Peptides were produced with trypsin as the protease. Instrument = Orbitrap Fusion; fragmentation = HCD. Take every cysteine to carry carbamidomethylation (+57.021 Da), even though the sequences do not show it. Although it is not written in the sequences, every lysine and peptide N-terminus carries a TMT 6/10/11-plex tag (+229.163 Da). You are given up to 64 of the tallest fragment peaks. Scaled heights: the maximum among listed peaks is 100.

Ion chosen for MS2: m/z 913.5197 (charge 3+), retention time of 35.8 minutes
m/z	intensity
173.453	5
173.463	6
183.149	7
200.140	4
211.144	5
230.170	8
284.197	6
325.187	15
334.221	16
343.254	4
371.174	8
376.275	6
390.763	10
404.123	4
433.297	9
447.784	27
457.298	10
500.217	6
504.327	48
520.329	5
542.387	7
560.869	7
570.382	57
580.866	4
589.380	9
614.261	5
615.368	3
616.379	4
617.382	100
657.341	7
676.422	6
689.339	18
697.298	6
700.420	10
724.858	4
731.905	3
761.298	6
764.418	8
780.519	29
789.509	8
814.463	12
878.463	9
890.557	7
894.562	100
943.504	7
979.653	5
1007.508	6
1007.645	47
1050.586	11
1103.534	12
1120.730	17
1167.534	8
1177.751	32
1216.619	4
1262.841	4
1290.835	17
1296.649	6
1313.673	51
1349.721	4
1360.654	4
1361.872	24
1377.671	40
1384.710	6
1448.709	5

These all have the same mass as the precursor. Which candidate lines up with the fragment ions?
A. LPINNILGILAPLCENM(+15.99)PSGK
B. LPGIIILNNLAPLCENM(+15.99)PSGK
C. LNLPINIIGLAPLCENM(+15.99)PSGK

Answer: C

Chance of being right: 99%
Annotation:
int LP-CO	183.149
int LP	211.144
tag ion	230.170
int IIG	284.197
int NLP	325.187
b1	343.254
int PLC	371.174
y1	376.275
int CEN	404.123
y2	433.297
b2	457.298
int PLCE	500.217
y3	520.329
a3	542.387
b3	570.382
int PLCEN	614.261
y4	617.382
y10-CH4SO²⁺	657.341
y10²⁺	689.339
y5-CH4SO	700.420
y11²⁺	724.858
int PLCENM(+15.99)	761.298
y5	764.418
b5	780.519
y6-CH4SO	814.463
y6	878.463
b6	894.562
y7-CH4SO	943.504
a7	979.653
y7	1007.508
b7	1007.645
y8-CH4SO	1103.534
b8	1120.730
y8	1167.534
b9	1177.751
y9-CH4SO	1216.619
a10	1262.841
b10	1290.835
y10-CH4SO	1313.673
y10-NH3	1360.654
b11	1361.872
y10	1377.671
y11-CH4SO	1384.710
y11	1448.709